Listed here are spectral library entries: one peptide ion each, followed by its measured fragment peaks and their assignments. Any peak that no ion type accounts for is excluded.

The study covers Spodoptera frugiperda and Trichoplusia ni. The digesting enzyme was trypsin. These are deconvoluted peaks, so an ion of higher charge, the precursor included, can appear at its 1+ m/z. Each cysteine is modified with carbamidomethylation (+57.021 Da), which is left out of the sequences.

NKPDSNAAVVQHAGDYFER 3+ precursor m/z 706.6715
- 175.119/49 <y1+>
- 225.135/49 <b2-H2O+>
- 226.118/221 <y3++>
- 243.145/35 <b2+>
- 414.162/41 <int PDSN>
- 553.247/33 <y9-NH3++>
- 556.235/83 <int PDSNAA>
- 614.293/161 <y4+>
- 638.283/33 <b6-H2O+>
- 696.331/30 <y12++>
- 786.339/243 <y6+>
- 798.373/38 <b8+>
- 832.401/99 <y15++>
- 857.382/328 <y7+>
- 889.902/32 <y16++>
- 994.437/440 <y8+>
- 1122.497/347 <y9+>
- 1221.568/381 <y10+>
- 1320.628/170 <y11+>
- 1391.677/129 <y12+>
- 1858.839/178 <y17-NH3+>
- 1875.870/999 <y17+>
Reliability: secure, 98%

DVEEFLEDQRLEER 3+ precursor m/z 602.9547
- 120.080/31 <immonium F>
- 175.118/81 <y1+>
- 187.108/484 <a2+>
- 215.102/119 <b2+>
- 243.133/37 <int LE>
- 286.150/35 <y2-H2O+>
- 304.160/43 <y2+>
- 344.145/23 <b3+>
- 473.241/29 <y7++>
- 537.766/41 <y8++>
- 723.357/22 <y11-H2O++>
- 830.444/247 <y6+>
- 1187.606/166 <y9+>
- 1334.672/333 <y10+>
- 1463.706/389 <y11+>
- 1574.748/122 <y12-H2O+>
- 1592.757/999 <y12+>
Reliability: secure, 99%

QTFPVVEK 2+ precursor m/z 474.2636
- 120.081/430 <immonium F>
- 129.102/143 <y1-H2O+>
- 130.086/92 <y1-NH3+>
- 147.113/212 <y1+>
- 169.134/102 <int PV-CO>
- 197.129/96 <int PV>
- 201.123/25 <int VE-CO>
- 202.119/54 <a2+>
- 212.103/103 <b2-H2O+>
- 213.087/35 <b2-NH3+>
- 229.118/36 <int VE>
- 230.113/45 <b2+>
- 258.146/139 <y2-H2O+>
- 276.156/168 <y2+>
- 296.196/92 <int PVV>
- 344.198/43 <int FPV>
- 359.171/86 <b3-H2O+>
- 375.224/281 <y3+>
- 425.240/111 <int PVVE>
- 553.334/29 <y5-H2O+>
- 555.292/185 <b5-H2O+>
- 571.346/999 <y5+>
- 654.362/136 <b6-H2O+>
- 718.414/303 <y6+>
- 783.403/90 <b7-H2O+>
- 802.432/26 <y7-NH3+>
- 819.458/72 <y7+>
Reliability: secure, 99%